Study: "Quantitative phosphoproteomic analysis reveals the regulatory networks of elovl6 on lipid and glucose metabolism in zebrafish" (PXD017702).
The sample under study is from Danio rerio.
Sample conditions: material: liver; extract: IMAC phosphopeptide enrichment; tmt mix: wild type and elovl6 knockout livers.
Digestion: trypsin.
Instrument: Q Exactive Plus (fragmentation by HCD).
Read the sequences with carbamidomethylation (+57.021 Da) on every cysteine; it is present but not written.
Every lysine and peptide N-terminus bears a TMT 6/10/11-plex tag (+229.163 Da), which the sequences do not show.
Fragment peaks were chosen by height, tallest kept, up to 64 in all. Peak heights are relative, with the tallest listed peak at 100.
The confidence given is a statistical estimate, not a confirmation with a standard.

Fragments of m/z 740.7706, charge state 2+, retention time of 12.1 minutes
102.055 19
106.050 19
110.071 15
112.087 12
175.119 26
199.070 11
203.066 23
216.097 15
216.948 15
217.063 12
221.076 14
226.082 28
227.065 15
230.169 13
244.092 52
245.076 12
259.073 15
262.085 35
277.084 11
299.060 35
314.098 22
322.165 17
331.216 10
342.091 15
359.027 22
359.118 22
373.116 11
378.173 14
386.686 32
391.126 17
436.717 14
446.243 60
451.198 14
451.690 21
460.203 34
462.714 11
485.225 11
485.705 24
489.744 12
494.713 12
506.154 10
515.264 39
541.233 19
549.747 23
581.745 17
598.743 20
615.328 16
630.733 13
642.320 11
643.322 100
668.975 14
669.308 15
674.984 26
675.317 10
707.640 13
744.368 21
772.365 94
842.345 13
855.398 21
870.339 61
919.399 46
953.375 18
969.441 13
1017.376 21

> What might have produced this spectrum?
TDS[+79.9663]QEM[+15.9949]NEDS
Certainty: 0.99

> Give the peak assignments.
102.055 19 Imm-E
106.050 19 y1
110.071 15 unknown
112.087 12 unknown
175.119 26 unknown
199.070 11 unknown
203.066 23 y2-H2O
216.097 15 unknown
216.948 15 unknown
217.063 12 unknown
221.076 14 y2
226.082 28 unknown
227.065 15 unknown
230.169 13 cleaved tag
244.092 52 unknown
245.076 12 unknown
259.073 15 unknown
262.085 35 unknown
277.084 11 unknown
299.060 35 unknown
314.098 22 unknown
322.165 17 unknown
331.216 10 b1
342.091 15 unknown
359.027 22 unknown
359.118 22 int(NED)
373.116 11 int(EM[+15.9949]N-H2O)
378.173 14 unknown
386.686 32 unknown
391.126 17 int(EM[+15.9949]N)
436.717 14 unknown
446.243 60 b2
451.198 14 unknown
451.690 21 unknown
460.203 34 unknown
462.714 11 unknown
485.225 11 unknown
485.705 24 unknown
489.744 12 unknown
494.713 12 unknown
506.154 10 int(M[+15.9949]NED)
515.264 39 b3-H3PO4
541.233 19 unknown
549.747 23 unknown
581.745 17 unknown
598.743 20 unknown
615.328 16 unknown
630.733 13 unknown
642.320 11 unknown
643.322 100 b4-H3PO4
668.975 14 unknown
669.308 15 unknown
674.984 26 unknown
675.317 10 unknown
707.640 13 unknown
744.368 21 unknown
772.365 94 b5-H3PO4
842.345 13 a5
855.398 21 unknown
870.339 61 b5
919.399 46 b6-H3PO4
953.375 18 b6-CH4SO
969.441 13 unknown
1017.376 21 b6

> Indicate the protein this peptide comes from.
DET1- and DDB1-associated protein 1 (dda1, Q7T2A3), residues 95 to 104.

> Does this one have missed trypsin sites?
There are none.